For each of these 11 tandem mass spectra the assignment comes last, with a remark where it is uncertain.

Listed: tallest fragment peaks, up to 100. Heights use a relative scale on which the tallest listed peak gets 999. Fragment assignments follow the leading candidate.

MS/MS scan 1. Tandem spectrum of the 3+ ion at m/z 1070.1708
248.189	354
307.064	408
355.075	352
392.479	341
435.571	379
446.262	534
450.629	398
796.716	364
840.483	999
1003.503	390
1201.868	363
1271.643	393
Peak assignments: [(446.262, "y4"), (840.483, "y8"), (1271.643, "y12")]
Putative peptide: C[Carbamidomethyl]QQPRT[Phospho]PS[Phospho]PLVLEGTIEQSSPPLSPTTK
Match confidence: 45%

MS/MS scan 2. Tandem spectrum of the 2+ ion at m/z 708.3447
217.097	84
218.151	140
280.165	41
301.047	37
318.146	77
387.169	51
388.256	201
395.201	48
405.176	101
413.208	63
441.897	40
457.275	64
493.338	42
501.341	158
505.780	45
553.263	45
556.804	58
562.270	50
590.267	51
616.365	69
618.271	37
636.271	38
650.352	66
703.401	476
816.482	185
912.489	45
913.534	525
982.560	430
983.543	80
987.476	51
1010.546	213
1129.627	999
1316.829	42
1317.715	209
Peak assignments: [(218.151, "y2"), (318.146, "b3-H2O"), (388.256, "y4"), (405.176, "b4-H3PO4"), (457.275, "y9^2+"), (501.341, "y5"), (616.365, "y6"), (703.401, "y7"), (816.482, "y8"), (913.534, "y9"), (982.560, "y10-H3PO4"), (987.476, "b10-H3PO4"), (1129.627, "y11-H3PO4")]
Putative peptide: STFS[Phospho]PISDIGLAK
Match confidence: 95%
PTMs: phosphorylation on S4
Backbone bonds with an ion: 7 of 12
From protein: Histone-lysine N-methyltransferase, H3 lysine-79 specific (DOT1L, Q8TEK3)

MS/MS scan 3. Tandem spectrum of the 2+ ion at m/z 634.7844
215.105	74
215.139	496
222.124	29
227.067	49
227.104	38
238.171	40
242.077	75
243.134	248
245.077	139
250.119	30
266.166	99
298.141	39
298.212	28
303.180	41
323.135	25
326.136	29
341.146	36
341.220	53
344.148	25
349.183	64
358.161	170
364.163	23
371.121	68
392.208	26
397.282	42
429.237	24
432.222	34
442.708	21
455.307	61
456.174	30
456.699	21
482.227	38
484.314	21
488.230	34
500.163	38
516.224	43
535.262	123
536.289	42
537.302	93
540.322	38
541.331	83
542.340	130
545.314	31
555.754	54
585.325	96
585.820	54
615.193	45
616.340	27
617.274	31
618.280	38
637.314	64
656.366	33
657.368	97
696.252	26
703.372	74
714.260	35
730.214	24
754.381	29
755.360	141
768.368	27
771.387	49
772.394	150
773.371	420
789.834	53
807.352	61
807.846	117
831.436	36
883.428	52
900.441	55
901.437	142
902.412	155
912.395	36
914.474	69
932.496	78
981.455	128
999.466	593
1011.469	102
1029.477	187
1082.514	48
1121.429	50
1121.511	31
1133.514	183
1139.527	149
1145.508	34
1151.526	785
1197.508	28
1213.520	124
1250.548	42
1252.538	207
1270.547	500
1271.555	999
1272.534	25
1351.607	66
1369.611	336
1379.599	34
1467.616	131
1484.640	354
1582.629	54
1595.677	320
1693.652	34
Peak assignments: [(303.180, "y2"), (432.222, "y3"), (545.314, "y4"), (616.340, "y5"), (703.372, "y6"), (831.436, "y7"), (914.474, "y8-H3PO4")]
Putative peptide: QQT[Phospho]QSALEQR
Match confidence: 85%
PTMs: phosphorylation on T3
Backbone bonds with an ion: 6 of 9
From protein: C2 domain-containing protein 5 (C2CD5, Q86YS7)

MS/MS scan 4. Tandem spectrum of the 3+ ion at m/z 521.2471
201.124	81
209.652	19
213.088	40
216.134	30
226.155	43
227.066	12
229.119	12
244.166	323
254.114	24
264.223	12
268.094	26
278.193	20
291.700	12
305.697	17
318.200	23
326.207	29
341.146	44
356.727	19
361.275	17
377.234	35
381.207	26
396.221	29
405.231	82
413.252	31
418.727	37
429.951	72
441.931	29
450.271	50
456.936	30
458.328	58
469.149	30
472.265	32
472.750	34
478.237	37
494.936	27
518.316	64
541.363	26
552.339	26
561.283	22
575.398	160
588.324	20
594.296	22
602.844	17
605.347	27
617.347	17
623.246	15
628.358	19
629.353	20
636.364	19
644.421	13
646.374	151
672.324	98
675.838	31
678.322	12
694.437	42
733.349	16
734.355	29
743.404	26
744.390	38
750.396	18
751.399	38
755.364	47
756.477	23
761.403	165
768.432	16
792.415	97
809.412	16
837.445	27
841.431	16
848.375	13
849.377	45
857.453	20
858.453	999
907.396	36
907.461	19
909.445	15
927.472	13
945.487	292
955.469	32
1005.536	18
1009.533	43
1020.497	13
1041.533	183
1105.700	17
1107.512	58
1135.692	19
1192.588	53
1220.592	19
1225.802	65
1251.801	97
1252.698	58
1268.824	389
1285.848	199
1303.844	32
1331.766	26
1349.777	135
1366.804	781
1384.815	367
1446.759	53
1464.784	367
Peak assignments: [(201.124, "b2"), (226.155, "y2-H2O"), (244.166, "y2"), (588.324, "y5"), (675.838, "y12-H3PO4^2+"), (678.322, "b6-H3PO4"), (768.432, "y7-H2O"), (1220.592, "b11-H3PO4")]
Putative peptide: ISLS[Phospho]KS[Phospho]PTKTDPK
Match confidence: 35%
Could also be: ISLSKS[Phospho]PT[Phospho]KTDPK [20%]; ISLS[Phospho]KSPT[Phospho]KTDPK [10%]; IS[Phospho]LSKS[Phospho]PTKTDPK [5%]

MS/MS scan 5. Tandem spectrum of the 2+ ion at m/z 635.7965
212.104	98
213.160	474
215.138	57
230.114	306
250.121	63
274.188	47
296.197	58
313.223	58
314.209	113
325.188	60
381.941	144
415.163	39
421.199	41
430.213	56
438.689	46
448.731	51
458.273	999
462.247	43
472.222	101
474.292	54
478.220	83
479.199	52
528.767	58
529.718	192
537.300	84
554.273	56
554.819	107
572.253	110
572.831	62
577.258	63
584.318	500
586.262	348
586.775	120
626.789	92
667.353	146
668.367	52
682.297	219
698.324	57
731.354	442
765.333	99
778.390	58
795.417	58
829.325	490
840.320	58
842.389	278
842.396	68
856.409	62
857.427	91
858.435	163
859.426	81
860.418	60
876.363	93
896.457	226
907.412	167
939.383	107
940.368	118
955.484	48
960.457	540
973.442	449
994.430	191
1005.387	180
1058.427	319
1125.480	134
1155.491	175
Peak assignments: [(212.104, "TQ-H2O internal"), (213.160, "b2"), (215.138, "LT internal"), (230.114, "TQ internal"), (274.188, "y2"), (296.197, "b3-H2O"), (314.209, "b3"), (415.163, "y7^2+"), (430.213, "y8-H3PO4^2+"), (458.273, "y4"), (479.199, "y8^2+"), (529.718, "y9^2+"), (577.258, "y10-H2O^2+"), (584.318, "y6-H3PO4"), (586.262, "y10^2+"), (626.789, "p-H2O^2+"), (682.297, "y6"), (731.354, "y7-H3PO4"), (765.333, "y7-CH4SO"), (829.325, "y7"), (939.383, "y8-H2O"), (940.368, "y8-NH3"), (960.457, "y9-H3PO4"), (994.430, "y9-CH4SO"), (1058.427, "y9")]
Putative peptide: VLTQM[Oxidation]GS[Phospho]PSVR
Match confidence: 99%
PTMs: oxidation on M5 and phosphorylation on S7
Backbone bonds with an ion: 7 of 10
From protein: Mothers against decapentaplegic homolog 2 (SMAD2, Q15796)

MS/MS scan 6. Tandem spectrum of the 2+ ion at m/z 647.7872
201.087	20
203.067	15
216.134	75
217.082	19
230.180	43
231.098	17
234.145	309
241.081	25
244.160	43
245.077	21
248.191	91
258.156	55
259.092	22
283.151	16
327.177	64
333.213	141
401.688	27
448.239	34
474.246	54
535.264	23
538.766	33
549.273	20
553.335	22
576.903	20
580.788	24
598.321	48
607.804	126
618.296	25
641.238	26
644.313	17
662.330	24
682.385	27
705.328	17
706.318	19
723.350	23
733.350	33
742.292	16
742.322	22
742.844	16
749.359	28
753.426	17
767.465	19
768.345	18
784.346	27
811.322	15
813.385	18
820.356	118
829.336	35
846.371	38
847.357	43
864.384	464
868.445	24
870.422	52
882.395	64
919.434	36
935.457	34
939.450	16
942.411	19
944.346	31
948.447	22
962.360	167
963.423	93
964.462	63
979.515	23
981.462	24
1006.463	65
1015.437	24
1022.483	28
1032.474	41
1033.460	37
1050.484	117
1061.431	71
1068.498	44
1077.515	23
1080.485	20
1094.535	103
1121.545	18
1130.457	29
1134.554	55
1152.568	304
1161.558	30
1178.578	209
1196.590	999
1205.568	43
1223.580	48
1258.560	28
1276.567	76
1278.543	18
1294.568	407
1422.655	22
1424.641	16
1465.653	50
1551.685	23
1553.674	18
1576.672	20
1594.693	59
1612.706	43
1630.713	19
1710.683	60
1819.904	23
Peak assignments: [(216.134, "y2-H2O"), (234.145, "y2"), (258.156, "b2"), (327.177, "b3-H3PO4"), (333.213, "y3"), (448.239, "y4"), (474.246, "b4-H3PO4"), (641.238, "b5-H2O"), (662.330, "b6-H3PO4"), (706.318, "y7-NH3"), (723.350, "y7"), (742.292, "b6-H2O"), (749.359, "b7-H3PO4"), (864.384, "b8-H3PO4"), (870.422, "y8"), (939.450, "y9-H3PO4"), (944.346, "b8-H2O"), (962.360, "b8"), (1050.484, "b10-H3PO4"), (1061.431, "b9"), (1130.457, "b10-H2O"), (1294.568, "p")]
Putative peptide: RTS[Phospho]FSTSDVSK
Match confidence: 95%
PTMs: phosphorylation on S3
Backbone bonds with an ion: 6 of 10
From protein: Unconventional myosin-IXb (MYO9B, Q13459)

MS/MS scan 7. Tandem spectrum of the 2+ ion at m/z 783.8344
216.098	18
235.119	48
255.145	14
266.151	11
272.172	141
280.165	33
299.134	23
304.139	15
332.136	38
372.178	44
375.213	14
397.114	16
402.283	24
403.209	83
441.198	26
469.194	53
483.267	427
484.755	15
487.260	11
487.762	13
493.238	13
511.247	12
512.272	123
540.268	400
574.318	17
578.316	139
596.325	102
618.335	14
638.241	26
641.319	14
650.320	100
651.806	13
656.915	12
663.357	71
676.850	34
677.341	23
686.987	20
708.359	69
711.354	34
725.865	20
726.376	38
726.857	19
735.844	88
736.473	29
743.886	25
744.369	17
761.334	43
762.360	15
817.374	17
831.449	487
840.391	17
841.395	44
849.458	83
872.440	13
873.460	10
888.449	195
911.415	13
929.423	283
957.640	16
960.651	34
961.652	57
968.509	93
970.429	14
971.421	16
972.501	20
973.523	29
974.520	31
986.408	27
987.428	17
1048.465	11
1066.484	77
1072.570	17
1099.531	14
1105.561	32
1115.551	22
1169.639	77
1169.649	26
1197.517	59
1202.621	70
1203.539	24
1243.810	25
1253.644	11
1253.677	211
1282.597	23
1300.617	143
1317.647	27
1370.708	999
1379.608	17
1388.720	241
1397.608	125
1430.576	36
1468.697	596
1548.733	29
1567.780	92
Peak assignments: [(255.145, "y2-NH3"), (266.151, "b3-H3PO4"), (272.172, "y2"), (372.178, "PHH internal"), (403.209, "b4-H3PO4"), (483.267, "y4"), (484.755, "y9-H3PO4^2+"), (540.268, "b5-H3PO4"), (638.241, "b5"), (663.357, "y6-H3PO4"), (708.359, "b7-H3PO4"), (761.334, "y6"), (831.449, "y8-H3PO4"), (911.415, "y8-H2O"), (929.423, "y8"), (968.509, "y9-H3PO4"), (1048.465, "y9-H2O"), (1066.484, "y9"), (1105.561, "y10-H3PO4"), (1197.517, "b11-H3PO4"), (1202.621, "y11-H3PO4"), (1203.539, "y10")]
Putative peptide: VS[Phospho]PHHPAPT[Phospho]PNPR
Match confidence: 99%
PTMs: phosphorylation on S2 and phosphorylation on T9
Backbone bonds with an ion: 6 of 12
From protein: Runt-related transcription factor 1 (RUNX1, Q01196)

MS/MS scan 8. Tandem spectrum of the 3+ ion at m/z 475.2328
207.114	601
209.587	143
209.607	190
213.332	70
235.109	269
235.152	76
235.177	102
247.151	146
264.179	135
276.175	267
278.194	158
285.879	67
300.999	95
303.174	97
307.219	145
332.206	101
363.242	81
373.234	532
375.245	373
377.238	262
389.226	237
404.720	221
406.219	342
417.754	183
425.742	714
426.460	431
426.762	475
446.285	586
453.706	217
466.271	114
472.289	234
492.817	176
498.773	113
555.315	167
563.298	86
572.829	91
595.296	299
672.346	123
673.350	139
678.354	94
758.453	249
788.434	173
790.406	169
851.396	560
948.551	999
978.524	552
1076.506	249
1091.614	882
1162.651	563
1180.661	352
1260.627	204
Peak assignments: [(207.114, "a2"), (235.109, "b2"), (472.289, "y4"), (595.296, "y10^2+"), (978.524, "y9-H3PO4"), (1076.506, "y9"), (1091.614, "y10-H3PO4"), (1162.651, "y11-H3PO4"), (1260.627, "y11")]
Putative peptide: YALS[Phospho]GHRSPVTR
Match confidence: 70%
Could also be: YALSGHRS[Phospho]PVTR [15%]
From protein: Platelet-activating factor acetylhydrolase IB subunit beta (PAFAH1B1, P43034)

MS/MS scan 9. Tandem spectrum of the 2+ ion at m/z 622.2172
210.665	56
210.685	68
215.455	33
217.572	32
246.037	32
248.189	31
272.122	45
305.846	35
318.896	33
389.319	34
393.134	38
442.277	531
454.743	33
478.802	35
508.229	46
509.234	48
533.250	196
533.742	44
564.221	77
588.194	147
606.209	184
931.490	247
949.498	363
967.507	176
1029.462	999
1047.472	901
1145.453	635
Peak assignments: [(533.250, "y5")]
Putative peptide: FS[Phospho]QS[Phospho]TGDVDK
Match confidence: 45%
Could also be: FS[Phospho]QST[Phospho]GDVDK [10%]

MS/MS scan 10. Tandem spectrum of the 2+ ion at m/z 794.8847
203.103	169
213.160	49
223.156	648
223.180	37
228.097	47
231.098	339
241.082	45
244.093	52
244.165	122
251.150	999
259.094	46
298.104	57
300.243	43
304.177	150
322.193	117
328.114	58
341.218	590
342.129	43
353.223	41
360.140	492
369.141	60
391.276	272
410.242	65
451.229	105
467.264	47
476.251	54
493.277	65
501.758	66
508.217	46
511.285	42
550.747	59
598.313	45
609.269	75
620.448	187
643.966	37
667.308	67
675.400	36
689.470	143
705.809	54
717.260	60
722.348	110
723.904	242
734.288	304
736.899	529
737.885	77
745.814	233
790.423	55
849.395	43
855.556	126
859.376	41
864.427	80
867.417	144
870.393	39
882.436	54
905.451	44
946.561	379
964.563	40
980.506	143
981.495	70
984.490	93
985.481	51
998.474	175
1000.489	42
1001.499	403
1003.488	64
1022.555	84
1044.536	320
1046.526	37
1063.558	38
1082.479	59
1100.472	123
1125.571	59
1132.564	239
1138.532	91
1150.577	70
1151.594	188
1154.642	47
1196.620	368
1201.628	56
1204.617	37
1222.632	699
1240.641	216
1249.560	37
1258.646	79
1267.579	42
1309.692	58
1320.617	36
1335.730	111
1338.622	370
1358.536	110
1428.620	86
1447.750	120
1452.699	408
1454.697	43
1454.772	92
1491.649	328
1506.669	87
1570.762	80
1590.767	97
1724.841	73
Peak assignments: [(223.156, "a2"), (244.165, "y2"), (251.150, "b2"), (304.177, "b3-H2O"), (322.193, "b3"), (341.218, "y3"), (410.242, "y4-H3PO4"), (451.229, "b4"), (508.217, "y4"), (511.285, "y5-H3PO4"), (609.269, "y5"), (667.308, "b6"), (722.348, "y6"), (867.417, "b8"), (905.451, "y8-NH3"), (980.506, "b9"), (1063.558, "b10-H2O"), (1138.532, "y10"), (1150.577, "b11-H3PO4"), (1240.641, "y12-H3PO4"), (1249.560, "y11-H2O"), (1267.579, "y11"), (1320.617, "y12-H2O"), (1338.622, "y12")]
Putative peptide: HLAESESLLTS[Phospho]PPK
Match confidence: 98%
PTMs: phosphorylation on S11
Backbone bonds with an ion: 9 of 13
From protein: E3 ubiquitin-protein ligase TRIP12 (TRIP12, Q14669)

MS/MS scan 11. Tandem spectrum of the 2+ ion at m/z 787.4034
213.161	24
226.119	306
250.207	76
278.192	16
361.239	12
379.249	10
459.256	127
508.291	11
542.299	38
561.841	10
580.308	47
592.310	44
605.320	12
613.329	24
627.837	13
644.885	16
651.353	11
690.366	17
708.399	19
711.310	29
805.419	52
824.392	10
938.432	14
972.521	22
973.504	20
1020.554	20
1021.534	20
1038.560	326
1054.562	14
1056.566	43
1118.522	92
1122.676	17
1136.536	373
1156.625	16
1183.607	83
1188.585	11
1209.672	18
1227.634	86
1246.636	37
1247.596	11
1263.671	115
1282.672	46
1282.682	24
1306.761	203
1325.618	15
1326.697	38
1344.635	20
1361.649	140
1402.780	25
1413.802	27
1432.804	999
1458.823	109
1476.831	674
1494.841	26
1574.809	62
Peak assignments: [(213.161, "b2"), (459.256, "y4"), (542.299, "y5-H3PO4"), (613.329, "y6-H3PO4"), (711.310, "y6"), (824.392, "y7"), (938.432, "y8"), (1038.560, "y10-H3PO4"), (1118.522, "y10-H2O"), (1136.536, "y10"), (1263.671, "y12-H3PO4"), (1361.649, "y12")]
Putative peptide: VLPQPTNLAT[Phospho]PNTK
Match confidence: 99%
PTMs: phosphorylation on T10
Backbone bonds with an ion: 6 of 13
From protein: Mismatch repair endonuclease PMS2 (PMS2, P54278)

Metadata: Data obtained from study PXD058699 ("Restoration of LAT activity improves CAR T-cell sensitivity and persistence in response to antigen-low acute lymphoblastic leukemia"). This one is from Homo sapiens. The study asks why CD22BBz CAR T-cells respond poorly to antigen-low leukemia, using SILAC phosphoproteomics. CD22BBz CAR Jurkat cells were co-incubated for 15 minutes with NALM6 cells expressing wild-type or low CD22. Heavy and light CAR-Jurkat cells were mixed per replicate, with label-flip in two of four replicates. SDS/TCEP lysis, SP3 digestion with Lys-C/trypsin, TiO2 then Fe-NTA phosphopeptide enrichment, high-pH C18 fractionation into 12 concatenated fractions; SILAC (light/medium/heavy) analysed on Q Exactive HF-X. The proteins were cleaved with trypsin. Acquisition instrument: Q Exactive HF-X. The peak lists were processed by MaxQuant, which moves fragments of known charge to their 1+ m/z.